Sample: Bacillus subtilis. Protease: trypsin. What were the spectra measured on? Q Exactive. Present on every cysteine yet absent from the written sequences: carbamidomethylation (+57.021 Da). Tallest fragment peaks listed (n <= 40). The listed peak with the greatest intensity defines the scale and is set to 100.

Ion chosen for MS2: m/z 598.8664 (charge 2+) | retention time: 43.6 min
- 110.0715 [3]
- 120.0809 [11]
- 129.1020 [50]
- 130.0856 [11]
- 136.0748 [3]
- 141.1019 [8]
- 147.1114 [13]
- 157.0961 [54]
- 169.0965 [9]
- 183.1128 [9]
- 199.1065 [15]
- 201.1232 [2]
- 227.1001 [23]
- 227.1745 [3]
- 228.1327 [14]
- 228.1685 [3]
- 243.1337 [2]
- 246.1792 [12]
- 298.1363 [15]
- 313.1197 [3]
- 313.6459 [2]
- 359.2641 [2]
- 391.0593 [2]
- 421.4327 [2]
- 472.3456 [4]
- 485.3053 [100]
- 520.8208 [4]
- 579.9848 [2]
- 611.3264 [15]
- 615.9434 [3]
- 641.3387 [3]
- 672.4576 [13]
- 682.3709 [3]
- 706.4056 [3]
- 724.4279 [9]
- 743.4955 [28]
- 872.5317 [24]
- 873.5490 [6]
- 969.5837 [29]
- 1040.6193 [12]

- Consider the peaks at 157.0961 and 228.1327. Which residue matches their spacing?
  The spacing comes out at 71.0366. That corresponds to alanine (A), residue mass 71.0371.

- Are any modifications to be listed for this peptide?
  None to report.

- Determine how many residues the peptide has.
  The peptide has 12 residues.

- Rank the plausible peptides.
  GVAPEASLLIVK [high, 99%]

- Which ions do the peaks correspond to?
  a2	129.1020
y1-NH3	130.0856
int(AP-CO)	141.1019
y1	147.1114
b2	157.0961
int(AP)	169.0965
int(SL-H2O)	183.1128
int(PE-CO)	199.1065
int(SL)	201.1232
int(PE)	227.1001
int(LL)	227.1745
b3	228.1327
y2-H2O	228.1685
y2	246.1792
int(APE)	298.1363
y3	359.2641
y4	472.3456
y9 2+	485.3053
y10 2+	520.8208
y6	672.4576
y7	743.4955
y8	872.5317
y9	969.5837
y10	1040.6193

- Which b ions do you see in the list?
  b2 and b3.